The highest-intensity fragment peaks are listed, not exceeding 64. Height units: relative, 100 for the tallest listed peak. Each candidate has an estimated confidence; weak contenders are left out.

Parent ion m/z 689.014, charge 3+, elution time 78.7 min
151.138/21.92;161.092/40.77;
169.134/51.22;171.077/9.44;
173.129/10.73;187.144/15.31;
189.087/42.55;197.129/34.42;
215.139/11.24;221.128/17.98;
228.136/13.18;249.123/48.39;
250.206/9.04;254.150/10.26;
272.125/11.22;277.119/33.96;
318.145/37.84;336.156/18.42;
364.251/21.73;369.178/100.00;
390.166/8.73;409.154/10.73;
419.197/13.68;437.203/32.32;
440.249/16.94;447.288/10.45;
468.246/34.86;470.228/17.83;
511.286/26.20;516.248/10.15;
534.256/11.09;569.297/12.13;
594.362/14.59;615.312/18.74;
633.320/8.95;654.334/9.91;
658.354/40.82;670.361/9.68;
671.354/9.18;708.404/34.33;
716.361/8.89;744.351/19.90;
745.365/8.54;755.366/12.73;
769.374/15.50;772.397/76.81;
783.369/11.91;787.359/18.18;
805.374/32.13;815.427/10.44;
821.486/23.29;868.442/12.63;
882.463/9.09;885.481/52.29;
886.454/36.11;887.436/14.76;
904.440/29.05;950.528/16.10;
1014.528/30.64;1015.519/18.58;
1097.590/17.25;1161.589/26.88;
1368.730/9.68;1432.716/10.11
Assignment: TSFTPVGDVFELNFM(ox)NVK(+4), probability 0.99
Modifications: oxidation on M15 and a SILAC label on K18
Elemental formula: C94H137[2H]4N21O29S
Intensity explained: 78%
Taxon: Homo sapiens
Neutral mass: 2064.020 Da
Order not shown by the fragments: T1-S2, G7-D8
Ion assignments: y1 = 151.138; a2 = 161.092; internal-PV-CO = 169.134; b2-H2O = 171.077; b2 = 189.087; internal-PV = 197.129; internal-FT-CO = 221.128; internal-LN = 228.136; internal-FT = 249.123; y2 = 250.206; internal-PVG = 254.150; internal-VGD = 272.125; internal-FE = 277.119; b3-H2O = 318.145; b3 = 336.156; y3 = 364.251; internal-PVGD = 369.178; internal-NFM(ox) = 409.154; b4-H2O = 419.197; b4 = 437.203; y4-CH4SO = 447.288; internal-PVGDV = 468.246; y4 = 511.286; b5-H2O = 516.248; b5 = 534.256; b6-H2O = 615.312; b6 = 633.320; y5 = 658.354; y6-CH4SO = 708.404; y6-NH3 = 755.366; y6 = 772.397; b8-H2O = 787.359; b8 = 805.374; y7-CH4SO = 821.486; y7 = 885.481; b9 = 904.440; y8-CH4SO = 950.528; y8 = 1014.528; y9-CH4SO = 1097.590; y9 = 1161.589; y12 = 1432.716

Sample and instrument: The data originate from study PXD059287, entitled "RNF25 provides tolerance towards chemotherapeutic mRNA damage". The biological source of the sample is Homo sapiens. Sample conditions: strain: HAP1; material: cells; dose: 5 µM; time: 4 hours; extract: diGly (ubiquitin remnant) peptide enrichment. Proteolytic enzyme: trypsin. Acquisition details: instrument Q Exactive Plus, fragmentation HCD.